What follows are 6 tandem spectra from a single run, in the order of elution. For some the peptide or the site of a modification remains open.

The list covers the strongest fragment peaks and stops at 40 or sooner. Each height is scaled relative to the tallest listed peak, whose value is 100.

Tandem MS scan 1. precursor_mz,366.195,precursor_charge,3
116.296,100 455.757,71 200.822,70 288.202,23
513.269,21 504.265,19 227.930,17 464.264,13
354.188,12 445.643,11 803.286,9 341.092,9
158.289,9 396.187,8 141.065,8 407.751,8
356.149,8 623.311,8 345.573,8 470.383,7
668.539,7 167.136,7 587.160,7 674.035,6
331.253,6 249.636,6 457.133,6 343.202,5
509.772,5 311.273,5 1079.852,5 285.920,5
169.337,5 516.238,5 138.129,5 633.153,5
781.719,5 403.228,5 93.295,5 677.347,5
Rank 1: ADGTHVIN(+0.98)LR
How sure: about even, 50%
Explained peaks: 288.202: y2 | 403.228: y3 | 455.757: y8^2+ | 513.269: y9^2+ | 504.265: y9-18^2+ | 396.187: b8-18^2+

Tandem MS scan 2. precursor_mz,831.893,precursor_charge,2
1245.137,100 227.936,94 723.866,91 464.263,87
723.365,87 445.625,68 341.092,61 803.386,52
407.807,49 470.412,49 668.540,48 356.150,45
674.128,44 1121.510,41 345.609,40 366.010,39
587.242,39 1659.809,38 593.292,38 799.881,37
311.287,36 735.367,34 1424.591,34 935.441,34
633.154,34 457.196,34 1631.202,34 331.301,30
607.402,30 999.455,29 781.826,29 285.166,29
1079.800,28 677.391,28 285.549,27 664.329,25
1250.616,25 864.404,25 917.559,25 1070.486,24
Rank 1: IVQ(+0.98)AEGEAEAAEM(+15.99)LGK
How sure: highly likely, 85%
Molecular formula: C69H115N17O28S
Theoretical neutral mass: 1661.7818 Da
Share of listed intensity explained: 14%
Bonds covered: 6 of 15
Explained peaks: 593.292: y5 | 664.329: y6 | 735.367: y7 | 864.404: y8 | 935.441: y9 | 1121.510: y11 | 999.455: b10 | 1070.486: b11

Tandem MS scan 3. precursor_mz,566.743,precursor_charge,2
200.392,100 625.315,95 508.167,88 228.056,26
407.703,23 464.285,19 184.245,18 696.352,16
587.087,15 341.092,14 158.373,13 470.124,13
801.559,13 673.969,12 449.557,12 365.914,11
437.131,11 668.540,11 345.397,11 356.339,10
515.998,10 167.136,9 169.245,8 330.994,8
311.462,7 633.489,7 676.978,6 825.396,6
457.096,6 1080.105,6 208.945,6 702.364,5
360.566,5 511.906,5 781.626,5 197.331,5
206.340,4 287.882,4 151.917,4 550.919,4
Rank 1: DIPEAVAEAC[+58.0055]G
How sure: less likely, 30%
Explained peaks: 437.131: y4 | 508.167: y5 | 625.315: b6 | 696.352: b7 | 825.396: b8

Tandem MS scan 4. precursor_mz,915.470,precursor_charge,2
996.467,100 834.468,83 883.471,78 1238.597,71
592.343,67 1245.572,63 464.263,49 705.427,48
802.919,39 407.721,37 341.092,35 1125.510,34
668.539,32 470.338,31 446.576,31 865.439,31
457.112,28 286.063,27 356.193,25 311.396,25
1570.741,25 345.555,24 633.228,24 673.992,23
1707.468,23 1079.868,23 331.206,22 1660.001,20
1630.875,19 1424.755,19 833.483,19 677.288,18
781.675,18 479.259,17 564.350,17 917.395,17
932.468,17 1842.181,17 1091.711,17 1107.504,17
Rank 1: LLDHILQ(+0.98)PTM(+15.99)FEDIK
How sure: highly likely, 90%
Molecular formula: C83H132N18O26S
Theoretical neutral mass: 1828.9281 Da
Share of listed intensity explained: 43%
Bonds covered: 5 of 14
Explained peaks: 996.467: y8 | 1125.510: y9 | 1238.597: y10 | 479.259: b4 | 592.343: b5 | 705.427: b6 | 834.468: b7 | 1570.741: b13 | 932.468: y8-64 | 1107.504: y9-18 | 564.350: a5 | 883.471: p-64^2+

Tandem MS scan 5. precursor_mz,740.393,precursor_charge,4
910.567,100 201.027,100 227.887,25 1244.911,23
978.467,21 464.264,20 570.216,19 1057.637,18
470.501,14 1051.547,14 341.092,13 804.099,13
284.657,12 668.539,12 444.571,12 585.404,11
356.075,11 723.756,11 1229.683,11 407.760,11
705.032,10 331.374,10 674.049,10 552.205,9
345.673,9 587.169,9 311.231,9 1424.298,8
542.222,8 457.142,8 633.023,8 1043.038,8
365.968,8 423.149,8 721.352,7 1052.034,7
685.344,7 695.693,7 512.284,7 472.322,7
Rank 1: LAGEATWSFFKQLYSGDFPDILALLR
How sure: about even, 60%
Explained peaks: 472.322: y4 | 585.404: y5 | 910.567: y8 | 1057.637: y9 | 1229.683: y11 | 423.149: int(YSGD)

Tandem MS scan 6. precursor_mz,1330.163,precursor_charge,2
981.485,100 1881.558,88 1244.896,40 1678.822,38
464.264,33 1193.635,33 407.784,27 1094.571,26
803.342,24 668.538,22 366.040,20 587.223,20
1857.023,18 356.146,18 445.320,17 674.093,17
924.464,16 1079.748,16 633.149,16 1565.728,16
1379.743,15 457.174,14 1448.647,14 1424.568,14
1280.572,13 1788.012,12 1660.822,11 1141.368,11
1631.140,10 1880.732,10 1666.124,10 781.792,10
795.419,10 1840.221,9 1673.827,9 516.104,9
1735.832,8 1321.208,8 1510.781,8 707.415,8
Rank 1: TDDVLAEQLYMSVVIGEYETAIAK at M+1
How sure: more likely than not, 65%
Also possible: TDDVLAEQ(+0.98)LYMSVVIGEYETAIAK (less likely, 20%)
A deamidated peptide is hard to tell from a heavier isotope of the unmodified one.
Explained peaks (top candidate): 795.419: y7 | 924.464: y8 | 981.485: y9 | 1094.571: y10 | 1193.635: y11 | 1379.743: y13 | 1510.781: y14 | 1673.827: y15 | 1448.647: b13-17 | 1660.822: b15-17

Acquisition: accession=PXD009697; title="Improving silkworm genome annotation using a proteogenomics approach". The specimen is from Bombyx mori. Proteogenomic reannotation of the silkworm genome using about 9.8 million mass spectra pooled from earlier proteomics analyses of many silkworm tissues (silk glands, gonads, head, brain, endocrine glands, hemolymph, fat body, embryo) of domestic silkworm and posterior silk gland of wild silkworm. Spectra were searched to find new genes, splice variants and corrected gene models. Proteins extracted, separated by SDS-PAGE, in-gel digested; peptides analysed by shotgun nanoflow LC-MS/MS on an Ettan MDLC system coupled to an LTQ-Orbitrap. Protease: trypsin. Mass spectrometer used: LTQ Orbitrap.